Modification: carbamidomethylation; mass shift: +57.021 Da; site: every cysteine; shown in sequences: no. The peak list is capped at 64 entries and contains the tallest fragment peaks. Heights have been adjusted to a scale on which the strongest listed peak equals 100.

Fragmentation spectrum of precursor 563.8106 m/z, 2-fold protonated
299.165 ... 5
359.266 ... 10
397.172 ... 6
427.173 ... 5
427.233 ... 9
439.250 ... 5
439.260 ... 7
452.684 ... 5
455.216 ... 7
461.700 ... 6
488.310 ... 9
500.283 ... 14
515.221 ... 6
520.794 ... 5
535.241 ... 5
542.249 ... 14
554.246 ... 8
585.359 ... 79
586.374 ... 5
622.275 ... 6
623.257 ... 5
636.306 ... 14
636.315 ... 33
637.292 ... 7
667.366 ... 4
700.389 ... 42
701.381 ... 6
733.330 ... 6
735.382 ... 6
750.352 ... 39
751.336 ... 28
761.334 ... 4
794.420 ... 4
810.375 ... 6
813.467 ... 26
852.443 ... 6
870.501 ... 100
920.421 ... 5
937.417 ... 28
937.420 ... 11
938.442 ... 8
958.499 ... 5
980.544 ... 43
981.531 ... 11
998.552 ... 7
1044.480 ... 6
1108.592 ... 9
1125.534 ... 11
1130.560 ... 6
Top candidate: GAQGLDPELVK (99%)
Modifications: none | Chemical formula: C49H83N13O17 | Monoisotopic mass: 1125.6030 Da | Mass error: +3.2 ppm | Share of listed intensity explained: 61% | Bonds covered: 7 of 10 | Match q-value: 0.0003
Marked peaks: 359.266 = y3+, 427.233 = b5+, 455.216 = int LDPE, 488.310 = y4+, 542.249 = b6+, 585.359 = y5+, 622.275 = b7-NH3+, 700.389 = y6+, 750.352 = b8-H2O+, 751.336 = b8-NH3+, 813.467 = y7+, 870.501 = y8+, 980.544 = y9-H2O+, 981.531 = y9-NH3+, 998.552 = y9+

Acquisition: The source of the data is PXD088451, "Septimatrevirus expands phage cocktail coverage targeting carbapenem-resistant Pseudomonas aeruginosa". Enzyme: trypsin. The mass spectrometer used for acquisition was timsTOF HT.